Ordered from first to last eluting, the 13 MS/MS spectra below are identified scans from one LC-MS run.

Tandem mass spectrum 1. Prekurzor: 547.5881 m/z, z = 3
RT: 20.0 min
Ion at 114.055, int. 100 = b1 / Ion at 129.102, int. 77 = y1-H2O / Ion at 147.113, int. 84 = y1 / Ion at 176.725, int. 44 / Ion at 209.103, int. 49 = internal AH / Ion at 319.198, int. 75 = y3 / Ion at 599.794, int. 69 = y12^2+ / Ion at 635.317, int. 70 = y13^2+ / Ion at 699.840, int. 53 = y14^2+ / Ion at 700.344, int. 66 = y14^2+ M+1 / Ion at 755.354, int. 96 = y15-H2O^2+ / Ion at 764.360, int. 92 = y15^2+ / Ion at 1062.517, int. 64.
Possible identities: {"(ac)-AEEAHNGGGAEKEATK": 0.90}
Elemental formula: C66H105N21O28 | Monoisotopic mass: 1639.7438 Da | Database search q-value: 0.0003 | Source protein: Glyoxalase At5g48480-like N-terminal domain-containing protein (A0A3Q7GQY3) | Position in protein: 2-17 | Protein's organism: Solanum lycopersicum | Neutral mass: 1639.742 Da

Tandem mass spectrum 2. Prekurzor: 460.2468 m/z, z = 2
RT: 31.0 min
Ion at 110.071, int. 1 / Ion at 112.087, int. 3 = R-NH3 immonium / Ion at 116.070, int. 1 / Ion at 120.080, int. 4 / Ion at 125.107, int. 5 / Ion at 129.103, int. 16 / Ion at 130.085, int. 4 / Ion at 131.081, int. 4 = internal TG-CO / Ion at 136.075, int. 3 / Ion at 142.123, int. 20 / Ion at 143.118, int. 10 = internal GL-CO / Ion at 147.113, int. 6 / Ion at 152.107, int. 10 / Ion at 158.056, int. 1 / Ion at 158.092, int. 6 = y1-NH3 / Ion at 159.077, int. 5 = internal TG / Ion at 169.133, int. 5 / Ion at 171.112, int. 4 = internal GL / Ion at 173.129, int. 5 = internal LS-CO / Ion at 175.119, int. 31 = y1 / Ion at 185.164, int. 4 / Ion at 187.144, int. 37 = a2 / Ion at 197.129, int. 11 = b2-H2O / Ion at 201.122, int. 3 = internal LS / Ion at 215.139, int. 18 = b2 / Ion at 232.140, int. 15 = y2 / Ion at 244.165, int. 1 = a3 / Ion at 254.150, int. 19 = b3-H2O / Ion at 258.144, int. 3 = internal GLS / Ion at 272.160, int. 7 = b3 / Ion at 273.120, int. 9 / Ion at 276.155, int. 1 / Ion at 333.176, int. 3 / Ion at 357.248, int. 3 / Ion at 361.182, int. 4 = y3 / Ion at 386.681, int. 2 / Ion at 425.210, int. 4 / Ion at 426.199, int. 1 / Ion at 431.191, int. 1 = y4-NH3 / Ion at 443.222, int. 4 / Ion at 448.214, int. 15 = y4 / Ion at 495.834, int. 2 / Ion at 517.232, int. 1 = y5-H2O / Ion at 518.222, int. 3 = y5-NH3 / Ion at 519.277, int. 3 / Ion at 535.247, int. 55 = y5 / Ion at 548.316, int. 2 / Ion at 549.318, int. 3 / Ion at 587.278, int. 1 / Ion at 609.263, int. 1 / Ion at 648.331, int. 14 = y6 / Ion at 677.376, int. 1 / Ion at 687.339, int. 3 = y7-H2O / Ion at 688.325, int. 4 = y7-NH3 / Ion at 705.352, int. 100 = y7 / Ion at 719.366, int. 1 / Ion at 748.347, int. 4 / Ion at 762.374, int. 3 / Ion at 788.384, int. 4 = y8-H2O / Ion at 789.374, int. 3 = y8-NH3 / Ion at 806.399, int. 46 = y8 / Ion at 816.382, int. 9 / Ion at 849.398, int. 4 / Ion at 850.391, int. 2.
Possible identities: {"LTGLSSEGR": 0.99}
Elemental formula: C37H66N12O15 | Monoisotopic mass: 918.4771 Da | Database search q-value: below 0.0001 | Source protein: Acyl-[acyl-carrier-protein] desaturase (LOC101250561, A0A3Q7IQC4) | Position in protein: 343-351 | Protein's organism: Solanum lycopersicum | Neutral mass: 918.479 Da

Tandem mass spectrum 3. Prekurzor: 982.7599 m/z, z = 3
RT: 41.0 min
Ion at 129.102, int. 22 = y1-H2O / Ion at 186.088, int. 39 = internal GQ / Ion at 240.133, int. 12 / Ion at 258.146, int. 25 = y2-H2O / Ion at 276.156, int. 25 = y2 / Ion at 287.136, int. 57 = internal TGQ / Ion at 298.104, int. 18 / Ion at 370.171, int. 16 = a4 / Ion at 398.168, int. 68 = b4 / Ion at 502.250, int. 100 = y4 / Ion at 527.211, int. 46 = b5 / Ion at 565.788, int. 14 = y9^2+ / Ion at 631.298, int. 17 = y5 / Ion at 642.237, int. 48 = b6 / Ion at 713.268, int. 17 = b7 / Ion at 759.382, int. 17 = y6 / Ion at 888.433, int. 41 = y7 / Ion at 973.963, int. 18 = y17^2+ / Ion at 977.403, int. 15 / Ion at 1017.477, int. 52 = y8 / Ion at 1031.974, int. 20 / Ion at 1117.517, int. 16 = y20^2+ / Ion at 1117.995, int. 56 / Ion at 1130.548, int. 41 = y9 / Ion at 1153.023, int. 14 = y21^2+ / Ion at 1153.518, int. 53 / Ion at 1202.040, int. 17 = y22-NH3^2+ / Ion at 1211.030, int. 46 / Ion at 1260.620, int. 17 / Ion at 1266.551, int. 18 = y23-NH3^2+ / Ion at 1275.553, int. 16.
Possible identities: {"(pyro)-QTGQEDAGDDNKDSTAAELEEKEPEEK": 0.90}
Elemental formula: C118H184N32O56 | Monoisotopic mass: 2945.2534 Da | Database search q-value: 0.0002 | Source protein: Hyaluronan/mRNA-binding protein domain-containing protein (LOC101260416, A0A494G9G6) | Position in protein: 151-177 | Protein's organism: Solanum lycopersicum | Neutral mass: 2945.258 Da

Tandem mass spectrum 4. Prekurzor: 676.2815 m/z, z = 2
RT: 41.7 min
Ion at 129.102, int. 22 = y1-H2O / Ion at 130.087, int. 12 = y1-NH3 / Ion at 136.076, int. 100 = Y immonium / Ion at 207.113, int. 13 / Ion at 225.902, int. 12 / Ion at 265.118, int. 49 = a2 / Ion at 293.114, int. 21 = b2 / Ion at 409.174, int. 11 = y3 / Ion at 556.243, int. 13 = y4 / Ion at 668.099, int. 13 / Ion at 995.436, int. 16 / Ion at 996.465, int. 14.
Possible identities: {"YEEM(ox)VQFM(ox)DK": 0.90}
Elemental formula: C58H86N12O21S2 | Monoisotopic mass: 1350.5472 Da | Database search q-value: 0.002 | Neutral mass: 1350.548 Da

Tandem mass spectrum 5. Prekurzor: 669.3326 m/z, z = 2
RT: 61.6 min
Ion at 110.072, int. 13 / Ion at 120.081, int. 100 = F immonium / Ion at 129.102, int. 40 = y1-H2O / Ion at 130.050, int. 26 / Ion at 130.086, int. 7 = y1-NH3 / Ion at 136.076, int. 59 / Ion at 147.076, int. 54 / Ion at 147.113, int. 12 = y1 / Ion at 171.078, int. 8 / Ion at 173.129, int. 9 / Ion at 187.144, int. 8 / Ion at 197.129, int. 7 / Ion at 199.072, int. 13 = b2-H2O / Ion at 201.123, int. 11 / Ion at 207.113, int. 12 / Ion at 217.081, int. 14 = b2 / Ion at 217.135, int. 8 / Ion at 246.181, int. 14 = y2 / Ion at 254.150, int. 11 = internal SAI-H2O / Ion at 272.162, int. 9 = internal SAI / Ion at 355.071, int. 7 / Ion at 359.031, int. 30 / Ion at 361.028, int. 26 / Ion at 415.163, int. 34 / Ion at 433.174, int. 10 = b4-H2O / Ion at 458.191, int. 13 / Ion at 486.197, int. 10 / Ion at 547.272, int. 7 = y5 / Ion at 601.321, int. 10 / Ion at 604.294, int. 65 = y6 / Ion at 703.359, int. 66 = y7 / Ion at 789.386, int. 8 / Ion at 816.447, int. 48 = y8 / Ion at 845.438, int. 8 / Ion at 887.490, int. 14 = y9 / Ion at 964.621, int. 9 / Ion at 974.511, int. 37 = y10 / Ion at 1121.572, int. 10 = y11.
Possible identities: {"ESFSAIVGGDEVK": 0.99}
Elemental formula: C58H92N14O22 | Monoisotopic mass: 1336.6511 Da | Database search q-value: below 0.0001 | Source protein: riboflavin kinase (LOC101254050, A0A3Q7F6B1) | Position in protein: 135-147 | Protein's organism: Solanum lycopersicum | Neutral mass: 1336.651 Da

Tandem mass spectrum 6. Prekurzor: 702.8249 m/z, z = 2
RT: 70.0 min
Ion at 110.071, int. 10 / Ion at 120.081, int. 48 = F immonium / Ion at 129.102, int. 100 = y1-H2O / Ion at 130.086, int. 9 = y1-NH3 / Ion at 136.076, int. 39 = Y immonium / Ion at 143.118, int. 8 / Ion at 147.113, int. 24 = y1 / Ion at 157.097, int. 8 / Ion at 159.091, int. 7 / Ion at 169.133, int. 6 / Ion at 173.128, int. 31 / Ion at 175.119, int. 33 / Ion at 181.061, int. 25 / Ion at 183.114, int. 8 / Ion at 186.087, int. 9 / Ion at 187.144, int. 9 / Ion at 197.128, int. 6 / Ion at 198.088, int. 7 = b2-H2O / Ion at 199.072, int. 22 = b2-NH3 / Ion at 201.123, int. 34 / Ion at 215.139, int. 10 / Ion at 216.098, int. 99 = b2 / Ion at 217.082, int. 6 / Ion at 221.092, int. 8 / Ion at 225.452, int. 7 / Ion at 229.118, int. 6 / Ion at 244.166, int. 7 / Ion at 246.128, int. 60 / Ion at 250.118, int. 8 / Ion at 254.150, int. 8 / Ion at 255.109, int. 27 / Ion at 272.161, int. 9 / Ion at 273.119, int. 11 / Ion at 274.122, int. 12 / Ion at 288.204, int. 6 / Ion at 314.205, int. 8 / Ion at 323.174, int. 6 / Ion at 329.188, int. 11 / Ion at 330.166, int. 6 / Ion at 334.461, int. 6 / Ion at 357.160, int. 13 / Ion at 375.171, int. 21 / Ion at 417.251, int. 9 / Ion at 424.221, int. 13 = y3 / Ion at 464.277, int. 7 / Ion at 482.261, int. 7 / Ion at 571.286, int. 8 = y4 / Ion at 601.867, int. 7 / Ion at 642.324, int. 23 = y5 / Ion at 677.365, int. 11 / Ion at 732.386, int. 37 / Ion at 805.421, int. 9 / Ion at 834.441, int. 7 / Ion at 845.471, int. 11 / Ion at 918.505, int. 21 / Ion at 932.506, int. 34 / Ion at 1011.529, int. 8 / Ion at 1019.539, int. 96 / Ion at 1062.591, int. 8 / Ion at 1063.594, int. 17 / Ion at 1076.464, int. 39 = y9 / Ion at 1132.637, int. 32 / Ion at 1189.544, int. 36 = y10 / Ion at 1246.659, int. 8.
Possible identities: {"SQLGFDDAFNYK": 0.99}
Elemental formula: C64H89N15O21 | Monoisotopic mass: 1403.6357 Da | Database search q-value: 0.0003 | Source protein: Enoyl reductase (ER) domain-containing protein (LOC101246012, A0A3Q7IUP7) | Position in protein: 197-208 | Protein's organism: Solanum lycopersicum | Neutral mass: 1403.635 Da

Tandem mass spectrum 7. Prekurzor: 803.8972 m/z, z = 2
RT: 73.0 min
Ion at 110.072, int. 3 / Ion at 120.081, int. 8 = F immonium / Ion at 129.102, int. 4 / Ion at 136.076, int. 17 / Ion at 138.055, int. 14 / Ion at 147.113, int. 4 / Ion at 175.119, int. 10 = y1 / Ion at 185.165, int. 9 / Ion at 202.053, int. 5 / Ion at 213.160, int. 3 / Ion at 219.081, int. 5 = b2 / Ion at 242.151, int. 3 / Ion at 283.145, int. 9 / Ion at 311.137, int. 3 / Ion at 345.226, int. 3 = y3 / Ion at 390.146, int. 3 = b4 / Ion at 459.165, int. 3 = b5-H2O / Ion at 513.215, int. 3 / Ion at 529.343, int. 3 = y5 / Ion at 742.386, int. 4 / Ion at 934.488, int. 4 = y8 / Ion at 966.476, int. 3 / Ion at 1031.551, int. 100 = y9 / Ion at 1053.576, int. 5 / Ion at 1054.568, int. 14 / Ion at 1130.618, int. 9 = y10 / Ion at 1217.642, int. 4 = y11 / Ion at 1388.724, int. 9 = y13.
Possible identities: {"AM(ox)NGSVPFEEALAVR": 0.99}
Elemental formula: C69H111N19O23S | Monoisotopic mass: 1605.7821 Da | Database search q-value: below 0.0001 | Source protein: phosphoserine phosphatase (LOC101264434, A0A3Q7H0S8) | Position in protein: 121-135 | Protein's organism: Solanum lycopersicum | Neutral mass: 1605.780 Da

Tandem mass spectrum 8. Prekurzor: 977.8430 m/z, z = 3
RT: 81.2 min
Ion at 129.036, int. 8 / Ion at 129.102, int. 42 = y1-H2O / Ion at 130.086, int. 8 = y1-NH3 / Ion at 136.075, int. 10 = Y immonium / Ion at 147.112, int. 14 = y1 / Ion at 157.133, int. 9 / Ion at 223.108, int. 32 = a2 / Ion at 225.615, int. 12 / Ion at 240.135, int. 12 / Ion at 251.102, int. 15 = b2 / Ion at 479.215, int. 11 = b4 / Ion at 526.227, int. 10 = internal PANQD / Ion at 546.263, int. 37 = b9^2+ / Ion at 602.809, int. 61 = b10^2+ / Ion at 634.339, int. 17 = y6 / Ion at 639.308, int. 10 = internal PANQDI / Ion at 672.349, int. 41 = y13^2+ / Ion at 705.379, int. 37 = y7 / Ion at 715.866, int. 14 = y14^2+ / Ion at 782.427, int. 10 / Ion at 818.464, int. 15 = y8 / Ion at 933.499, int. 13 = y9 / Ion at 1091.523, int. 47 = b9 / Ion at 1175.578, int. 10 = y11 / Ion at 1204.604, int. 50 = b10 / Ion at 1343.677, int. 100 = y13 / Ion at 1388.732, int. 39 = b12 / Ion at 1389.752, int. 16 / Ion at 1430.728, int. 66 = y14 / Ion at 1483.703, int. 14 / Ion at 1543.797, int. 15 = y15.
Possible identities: {"SYVEKPNC(cam)IILAISPANQDIATSDAIK": 0.99}
Elemental formula: C128H211N33O43S | Monoisotopic mass: 2930.5059 Da | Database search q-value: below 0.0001 | Source protein: Uncharacterized protein (A0A3Q7E8E1) | Position in protein: 969-995 | Protein's organism: Solanum lycopersicum | Neutral mass: 2930.507 Da

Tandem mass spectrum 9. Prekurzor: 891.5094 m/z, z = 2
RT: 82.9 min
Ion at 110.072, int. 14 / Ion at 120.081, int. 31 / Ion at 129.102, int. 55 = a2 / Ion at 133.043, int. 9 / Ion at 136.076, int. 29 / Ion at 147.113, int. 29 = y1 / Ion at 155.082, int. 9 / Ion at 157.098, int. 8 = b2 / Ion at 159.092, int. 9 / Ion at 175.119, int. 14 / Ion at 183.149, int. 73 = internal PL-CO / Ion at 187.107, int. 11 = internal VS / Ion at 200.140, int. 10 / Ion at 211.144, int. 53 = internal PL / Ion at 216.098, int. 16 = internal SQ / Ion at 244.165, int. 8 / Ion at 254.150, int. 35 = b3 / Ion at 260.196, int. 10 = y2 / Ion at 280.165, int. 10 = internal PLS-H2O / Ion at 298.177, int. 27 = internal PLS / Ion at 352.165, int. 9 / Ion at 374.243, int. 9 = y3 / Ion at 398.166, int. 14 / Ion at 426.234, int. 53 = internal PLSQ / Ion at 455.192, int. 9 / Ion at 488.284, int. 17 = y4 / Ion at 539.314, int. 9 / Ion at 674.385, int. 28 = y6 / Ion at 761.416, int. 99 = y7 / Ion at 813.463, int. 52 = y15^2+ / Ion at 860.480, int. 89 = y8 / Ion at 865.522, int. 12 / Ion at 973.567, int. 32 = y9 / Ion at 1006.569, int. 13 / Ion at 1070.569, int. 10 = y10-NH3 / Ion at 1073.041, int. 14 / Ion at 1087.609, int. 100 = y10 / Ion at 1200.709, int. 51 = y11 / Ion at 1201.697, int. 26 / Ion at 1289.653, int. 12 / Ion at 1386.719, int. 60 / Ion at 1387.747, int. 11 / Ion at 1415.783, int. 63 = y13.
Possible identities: {"GVPLSQLNLVSSVNNIK": 0.99}
Elemental formula: C78H136N22O25 | Monoisotopic mass: 1781.0047 Da | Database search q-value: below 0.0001 | Source protein: Oxalate--CoA ligase (LOC101251259, A0A3Q7G3R4) | Position in protein: 178-194 | Protein's organism: Solanum lycopersicum | Neutral mass: 1781.004 Da

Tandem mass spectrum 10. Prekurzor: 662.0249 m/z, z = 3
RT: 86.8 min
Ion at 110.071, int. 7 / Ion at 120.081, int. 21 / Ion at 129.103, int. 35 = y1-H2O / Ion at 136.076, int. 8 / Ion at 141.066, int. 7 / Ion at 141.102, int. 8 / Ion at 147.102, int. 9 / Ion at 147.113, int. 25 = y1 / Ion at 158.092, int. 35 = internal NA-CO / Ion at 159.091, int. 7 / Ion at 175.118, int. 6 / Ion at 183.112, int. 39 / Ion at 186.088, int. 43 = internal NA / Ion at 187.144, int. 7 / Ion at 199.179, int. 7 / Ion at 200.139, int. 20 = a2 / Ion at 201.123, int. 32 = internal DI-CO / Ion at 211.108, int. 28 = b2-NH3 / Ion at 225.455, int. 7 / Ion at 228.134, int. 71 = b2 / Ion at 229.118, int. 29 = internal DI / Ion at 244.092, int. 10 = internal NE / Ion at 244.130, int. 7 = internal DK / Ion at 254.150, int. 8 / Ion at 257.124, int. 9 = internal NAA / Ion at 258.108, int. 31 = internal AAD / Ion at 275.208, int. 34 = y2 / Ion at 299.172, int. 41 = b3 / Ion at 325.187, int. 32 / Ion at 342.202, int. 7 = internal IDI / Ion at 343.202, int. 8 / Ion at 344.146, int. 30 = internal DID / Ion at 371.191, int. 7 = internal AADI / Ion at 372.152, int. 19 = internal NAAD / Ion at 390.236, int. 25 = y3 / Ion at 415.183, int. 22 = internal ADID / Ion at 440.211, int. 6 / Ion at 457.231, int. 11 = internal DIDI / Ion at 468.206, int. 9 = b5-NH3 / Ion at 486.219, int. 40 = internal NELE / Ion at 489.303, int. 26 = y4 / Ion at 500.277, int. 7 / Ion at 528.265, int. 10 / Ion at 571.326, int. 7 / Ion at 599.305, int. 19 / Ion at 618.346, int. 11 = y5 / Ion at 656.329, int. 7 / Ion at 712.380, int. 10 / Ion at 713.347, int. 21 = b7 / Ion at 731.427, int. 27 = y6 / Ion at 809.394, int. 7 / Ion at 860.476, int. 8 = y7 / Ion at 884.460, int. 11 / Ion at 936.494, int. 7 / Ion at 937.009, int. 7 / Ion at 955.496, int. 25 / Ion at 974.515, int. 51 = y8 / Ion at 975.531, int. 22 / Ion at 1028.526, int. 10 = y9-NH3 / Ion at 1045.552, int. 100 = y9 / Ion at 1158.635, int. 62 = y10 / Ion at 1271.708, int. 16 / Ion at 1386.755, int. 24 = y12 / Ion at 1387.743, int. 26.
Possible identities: {"INAADIDIIANELEVDKK": 0.99}
Elemental formula: C86H146N22O31 | Monoisotopic mass: 1983.0524 Da | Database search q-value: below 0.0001 | Source protein: Nascent polypeptide-associated complex subunit alpha-like UBA domain-containing protein (LOC101268083, A0A3Q7JER0) | Position in protein: 71-88 | Protein's organism: Solanum lycopersicum | Neutral mass: 1983.053 Da

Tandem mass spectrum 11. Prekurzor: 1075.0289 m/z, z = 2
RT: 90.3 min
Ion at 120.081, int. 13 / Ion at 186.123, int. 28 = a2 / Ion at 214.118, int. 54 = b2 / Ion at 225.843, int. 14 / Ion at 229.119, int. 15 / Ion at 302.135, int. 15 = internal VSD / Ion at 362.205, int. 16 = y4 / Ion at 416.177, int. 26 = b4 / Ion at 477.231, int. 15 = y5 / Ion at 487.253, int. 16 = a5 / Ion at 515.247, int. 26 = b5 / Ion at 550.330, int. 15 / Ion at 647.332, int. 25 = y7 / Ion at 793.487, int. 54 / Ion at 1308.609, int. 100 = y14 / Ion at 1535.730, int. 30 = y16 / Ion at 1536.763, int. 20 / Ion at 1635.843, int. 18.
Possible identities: {"NVSDVVNLGSGMLTDAVDGGTK": 0.90}
Elemental formula: C88H149N25O35S | Monoisotopic mass: 2148.0369 Da | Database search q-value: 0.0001 | Source protein: Uncharacterized protein (A0A3Q7FTG5) | Position in protein: 509-530 | Protein's organism: Solanum lycopersicum | Neutral mass: 2148.043 Da

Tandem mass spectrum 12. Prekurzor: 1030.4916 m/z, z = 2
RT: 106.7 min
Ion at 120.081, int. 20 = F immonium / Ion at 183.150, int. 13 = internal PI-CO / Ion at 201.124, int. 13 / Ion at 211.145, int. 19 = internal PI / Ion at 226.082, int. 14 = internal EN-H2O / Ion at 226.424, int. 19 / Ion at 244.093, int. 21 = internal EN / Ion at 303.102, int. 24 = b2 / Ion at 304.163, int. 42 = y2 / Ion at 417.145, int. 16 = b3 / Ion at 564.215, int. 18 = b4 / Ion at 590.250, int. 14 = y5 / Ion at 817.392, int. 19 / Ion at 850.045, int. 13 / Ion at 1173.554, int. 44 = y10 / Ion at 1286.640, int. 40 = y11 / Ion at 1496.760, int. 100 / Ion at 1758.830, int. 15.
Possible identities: {"(ac)-MENFPIINLENLNGDER": 0.99}
Elemental formula: C88H138N24O31S | Monoisotopic mass: 2058.9681 Da | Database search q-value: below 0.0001 | Source protein: 1-aminocyclopropane-1-carboxylate oxidase 4 (ACO4, P24157) | Position in protein: 1-17 | Protein's organism: Solanum lycopersicum | Neutral mass: 2058.969 Da

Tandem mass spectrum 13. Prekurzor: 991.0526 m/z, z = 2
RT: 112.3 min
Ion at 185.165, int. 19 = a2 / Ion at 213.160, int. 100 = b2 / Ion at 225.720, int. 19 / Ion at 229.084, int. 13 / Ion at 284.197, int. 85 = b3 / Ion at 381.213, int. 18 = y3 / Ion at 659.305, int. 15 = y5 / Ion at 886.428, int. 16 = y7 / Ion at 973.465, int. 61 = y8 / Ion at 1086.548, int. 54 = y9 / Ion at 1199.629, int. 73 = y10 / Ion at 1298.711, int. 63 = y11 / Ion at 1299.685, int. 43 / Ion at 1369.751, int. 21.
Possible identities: {"VLALNTAVLLSNLYDYAK": 0.99}
Elemental formula: C92H149N21O27 | Monoisotopic mass: 1980.0932 Da | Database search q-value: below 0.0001 | Source protein: REF/SRPP-like protein (LOC101268572, A0A3Q7GG77) | Position in protein: 23-40 | Protein's organism: Solanum lycopersicum | Neutral mass: 1980.091 Da

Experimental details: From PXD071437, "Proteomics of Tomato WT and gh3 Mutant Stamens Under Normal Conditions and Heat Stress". Sample species: Solanum lycopersicum. Sample conditions: strain: Micro-Tom; material: stamens from 10 mm floral buds. The proteins had been digested by trypsin. Instrument = Q Exactive.